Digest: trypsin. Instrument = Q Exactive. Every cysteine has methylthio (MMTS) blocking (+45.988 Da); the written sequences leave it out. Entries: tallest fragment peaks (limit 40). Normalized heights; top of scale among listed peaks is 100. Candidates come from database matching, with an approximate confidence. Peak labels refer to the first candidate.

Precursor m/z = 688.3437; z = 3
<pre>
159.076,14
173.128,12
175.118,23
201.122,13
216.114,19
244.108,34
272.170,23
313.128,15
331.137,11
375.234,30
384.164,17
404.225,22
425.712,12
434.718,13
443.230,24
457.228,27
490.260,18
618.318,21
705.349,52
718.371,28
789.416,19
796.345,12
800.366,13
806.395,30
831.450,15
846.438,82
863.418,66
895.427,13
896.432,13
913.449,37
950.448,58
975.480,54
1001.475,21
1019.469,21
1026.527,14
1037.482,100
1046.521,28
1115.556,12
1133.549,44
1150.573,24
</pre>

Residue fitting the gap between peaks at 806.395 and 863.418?
The difference is 57.023, which corresponds to glycine (G), residue mass 57.021.

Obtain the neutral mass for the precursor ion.
The calculation (m/z − 1.00728) × 3 returns 2062.009 Da.

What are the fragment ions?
{"159.08": "int GT", "173.13": "int SL-CO", "175.12": "y1", "201.12": "int SL", "375.23": "y3", "457.23": "b8^2", "490.26": "y4", "618.32": "y5", "705.35": "y6", "800.37": "b7", "806.40": "y7", "863.42": "y8", "913.45": "b8", "950.45": "y9", "1019.47": "y10-H2O", "1026.53": "b9", "1037.48": "y10", "1150.57": "y11"}

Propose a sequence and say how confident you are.
FKHGENSLLSSGTSQDSLR
Match confidence: 99%

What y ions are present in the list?
y1, y3, y4, y5, y6, y7, y8, y9, y10 and y11.

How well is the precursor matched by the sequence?
The calculated m/z comes out at 688.3433, for an error of +0.6 ppm.